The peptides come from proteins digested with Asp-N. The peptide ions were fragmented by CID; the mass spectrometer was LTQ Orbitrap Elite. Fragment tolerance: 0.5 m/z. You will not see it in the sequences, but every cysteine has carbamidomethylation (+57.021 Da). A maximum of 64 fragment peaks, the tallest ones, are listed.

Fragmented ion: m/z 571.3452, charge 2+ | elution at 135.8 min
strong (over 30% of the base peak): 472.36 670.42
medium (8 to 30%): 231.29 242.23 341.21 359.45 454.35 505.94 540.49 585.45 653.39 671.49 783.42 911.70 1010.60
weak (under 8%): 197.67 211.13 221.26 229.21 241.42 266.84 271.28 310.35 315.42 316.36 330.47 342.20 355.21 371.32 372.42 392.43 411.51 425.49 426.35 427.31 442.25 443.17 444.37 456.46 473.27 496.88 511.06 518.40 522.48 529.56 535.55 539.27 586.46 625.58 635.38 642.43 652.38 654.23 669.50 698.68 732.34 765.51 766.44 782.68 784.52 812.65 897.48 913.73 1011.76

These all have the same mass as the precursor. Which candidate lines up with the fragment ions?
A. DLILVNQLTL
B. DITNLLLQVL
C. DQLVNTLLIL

Which one? B, DITNLLLQVL. A count of matched b and y ions gives 4 for A, 14 for B and 5 for C.

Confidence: high
Peak annotations: 211.13 is b2-H2O | 229.21 is b2 | 231.29 is y2 | 341.21 is y3-H2O | 359.45 is y3 | 426.35 is b4-H2O | 444.37 is b4 | 454.35 is y4-H2O | 472.36 is y4 | 473.27 is y4 iso1 | 539.27 is b5-H2O | 585.45 is y5 | 586.46 is y5 iso1 | 642.43 is a6 | 652.38 is b6-H2O | 653.39 is b6-NH3 | 654.23 is b6-NH3 iso1 | 670.42 is b6 | 671.49 is b6 iso1 | 765.51 is b7-H2O | 766.44 is b7-NH3 | 783.42 is b7 | 784.52 is b7 iso1 | 812.65 is y7 | 911.70 is b8 | 913.73 is y8 | 1010.60 is b9 | 1011.76 is b9 iso1